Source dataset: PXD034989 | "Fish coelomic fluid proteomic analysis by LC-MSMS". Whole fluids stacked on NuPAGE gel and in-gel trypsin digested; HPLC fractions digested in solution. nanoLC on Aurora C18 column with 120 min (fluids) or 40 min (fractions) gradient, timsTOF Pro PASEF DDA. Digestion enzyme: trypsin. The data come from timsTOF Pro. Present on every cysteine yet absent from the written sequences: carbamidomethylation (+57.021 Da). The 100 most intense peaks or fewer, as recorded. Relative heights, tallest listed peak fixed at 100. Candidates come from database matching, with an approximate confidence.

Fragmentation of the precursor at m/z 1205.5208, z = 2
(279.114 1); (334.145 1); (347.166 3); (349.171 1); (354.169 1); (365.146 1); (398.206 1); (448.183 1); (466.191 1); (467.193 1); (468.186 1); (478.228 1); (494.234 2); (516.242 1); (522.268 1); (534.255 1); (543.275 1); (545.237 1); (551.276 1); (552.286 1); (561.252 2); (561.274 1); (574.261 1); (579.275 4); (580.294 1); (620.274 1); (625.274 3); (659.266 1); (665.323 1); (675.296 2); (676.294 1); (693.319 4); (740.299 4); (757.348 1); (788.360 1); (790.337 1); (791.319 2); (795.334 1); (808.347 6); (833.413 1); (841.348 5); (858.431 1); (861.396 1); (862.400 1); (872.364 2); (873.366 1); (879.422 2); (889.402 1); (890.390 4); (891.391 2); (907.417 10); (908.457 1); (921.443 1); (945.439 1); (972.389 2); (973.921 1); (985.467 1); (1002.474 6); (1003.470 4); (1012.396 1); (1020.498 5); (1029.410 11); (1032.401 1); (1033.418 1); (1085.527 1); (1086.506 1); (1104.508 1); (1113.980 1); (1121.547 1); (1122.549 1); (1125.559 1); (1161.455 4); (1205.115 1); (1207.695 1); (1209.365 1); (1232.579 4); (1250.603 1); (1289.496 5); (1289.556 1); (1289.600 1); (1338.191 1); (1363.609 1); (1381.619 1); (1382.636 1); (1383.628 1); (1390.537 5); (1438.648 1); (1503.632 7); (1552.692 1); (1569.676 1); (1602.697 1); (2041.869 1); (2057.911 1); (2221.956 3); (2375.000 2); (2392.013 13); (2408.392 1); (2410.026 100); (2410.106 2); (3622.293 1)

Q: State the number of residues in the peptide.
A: The peptide is 21 residues long.

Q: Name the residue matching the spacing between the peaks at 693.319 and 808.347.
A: For a gap of 115.028, the match is aspartate (D), with residue mass 115.027.

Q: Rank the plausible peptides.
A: TSYNLNDVLTEMGMTDMFGDR (99%)

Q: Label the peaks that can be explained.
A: 2410.026 (precursor+), 1029.410 (y9+), 907.417 (b8+), 1503.632 (y13+), 808.347 (b7+), 1390.537 (y12+), 841.348 (y7+), 1020.498 (b9+), 1289.496 (y11+), 740.299 (y6+), 1232.579 (b11-H2O+), 579.275 (b5+), 890.390 (b8-NH3+), 693.319 (b6+), 625.274 (y5+), 2221.956 (y19+), 347.166 (y3+), 791.319 (b7-NH3+), 494.234 (y4+), 879.422 (a8+), 891.391 (b8-NH3+ 13C), 972.389 (y8+), 448.183 (b4-H2O+), 889.402 (b8-H2O+), 466.191 (b4+), 1363.609 (b12-H2O+), 1104.508 (b10-NH3+), 1381.619 (b12+), 1602.697 (y14+), 2041.869 (y18-NH3+), 467.193 (b4+ 13C), 1122.549 (b10+ 13C), 1121.547 (b10+), 665.323 (a6+), 790.337 (b7-H2O+), 365.146 (internal SYN), 478.228 (internal SYNL), 279.114 (internal MF), 1569.676 (b14+), 1438.648 (b13+)

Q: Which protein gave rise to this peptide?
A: Thyroxine-binding globulin (LOC116062600, A0A8D0A8G9, Sander lucioperca), residues 330 to 350.